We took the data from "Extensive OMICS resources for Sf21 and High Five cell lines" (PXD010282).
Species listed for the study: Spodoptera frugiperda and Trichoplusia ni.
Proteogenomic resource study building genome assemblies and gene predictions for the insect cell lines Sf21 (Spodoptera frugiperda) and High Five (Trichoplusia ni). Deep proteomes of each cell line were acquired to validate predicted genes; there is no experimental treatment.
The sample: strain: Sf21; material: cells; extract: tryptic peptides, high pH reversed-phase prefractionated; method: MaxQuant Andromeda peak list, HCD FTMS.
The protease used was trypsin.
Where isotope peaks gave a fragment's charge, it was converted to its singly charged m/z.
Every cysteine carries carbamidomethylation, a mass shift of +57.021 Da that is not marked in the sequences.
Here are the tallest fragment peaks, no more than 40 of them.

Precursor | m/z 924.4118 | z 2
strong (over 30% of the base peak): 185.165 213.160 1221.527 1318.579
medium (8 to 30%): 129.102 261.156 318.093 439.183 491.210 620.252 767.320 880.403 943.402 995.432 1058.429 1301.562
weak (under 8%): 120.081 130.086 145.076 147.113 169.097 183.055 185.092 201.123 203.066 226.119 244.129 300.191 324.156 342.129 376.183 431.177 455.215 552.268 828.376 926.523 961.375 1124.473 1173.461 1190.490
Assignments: 147.113 y1, 261.156 y2, 376.183 y3, 491.210 y4, 620.252 y5, 767.320 y6, 880.403 y7, 995.432 y8, 1124.473 y9, 1221.527 y10, 1318.579 y11, 213.160 b2, 300.191 b3, 129.102 y1-H2O, 130.086 y1-NH3, 244.129 y2-NH3, 1301.562 y11-NH3, 185.165 a2, 201.123 internal-IS, 203.066 internal-SD, 318.093 internal-SDD, 324.156 internal-PPE, 342.129 internal-PED, 431.177 internal-ISDD, 439.183 internal-DPPE, 455.215 internal-PEDL, 552.268 internal-PPEDL, 120.081 Imm-F
Best candidate: VISDDPPEDLFEDDNK
P(correct): 99%
Modifications: none
Precursor error: -1.0 ppm
Intensity explained: 86%
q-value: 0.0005
Neutral mass: 1846.809 Da
Order taken from the database: V1-I2